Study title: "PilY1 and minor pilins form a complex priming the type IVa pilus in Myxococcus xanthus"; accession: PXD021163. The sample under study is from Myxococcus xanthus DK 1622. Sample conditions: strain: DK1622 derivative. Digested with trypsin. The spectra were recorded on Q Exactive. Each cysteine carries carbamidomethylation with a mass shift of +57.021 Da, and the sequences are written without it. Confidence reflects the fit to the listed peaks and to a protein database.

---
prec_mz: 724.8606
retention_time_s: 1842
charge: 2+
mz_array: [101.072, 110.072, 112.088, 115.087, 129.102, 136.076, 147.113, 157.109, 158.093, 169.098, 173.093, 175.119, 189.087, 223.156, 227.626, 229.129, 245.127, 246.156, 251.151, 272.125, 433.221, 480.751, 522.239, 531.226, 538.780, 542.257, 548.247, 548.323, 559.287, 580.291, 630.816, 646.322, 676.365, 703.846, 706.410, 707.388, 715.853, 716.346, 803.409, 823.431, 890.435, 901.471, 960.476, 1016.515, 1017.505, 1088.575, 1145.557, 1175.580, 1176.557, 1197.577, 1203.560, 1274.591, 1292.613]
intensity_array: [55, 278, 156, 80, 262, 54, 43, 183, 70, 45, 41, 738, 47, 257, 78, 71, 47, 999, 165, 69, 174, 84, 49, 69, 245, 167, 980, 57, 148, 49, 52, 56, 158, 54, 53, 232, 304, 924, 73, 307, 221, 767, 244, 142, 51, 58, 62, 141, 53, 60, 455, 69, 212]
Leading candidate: RFEDALASPSEAR - 0.99
Mods: none
Molecular formula: C61H97N19O22
Calculated mass: 1447.7056 Da
Mass error: +0.8 ppm
Explained intensity: 68%
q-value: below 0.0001
From protein: arsenite-transporting ATPase (MXAN_4041, Q1D553)
Residues: 539-551
Peak identities: {"y2": 246.156, "b4": 548.247, "prec-NH3++": 716.346, "y9": 901.471, "y1": 175.119, "b11": 1203.560, "prec-H2O++": 715.853, "b8": 890.435, "y12": 1292.613, "y1-H2O": 157.109, "b3": 433.221, "y5-NH3": 542.257, "Imm-R-NH3": 112.088, "y5": 559.287, "y10": 1016.515, "b7": 803.409, "y2-NH3": 229.129, "y1-NH3": 158.093, "SPS internal": 272.125, "b4-NH3": 531.226, "b12": 1274.591, "y11": 1145.557, "y6": 646.322}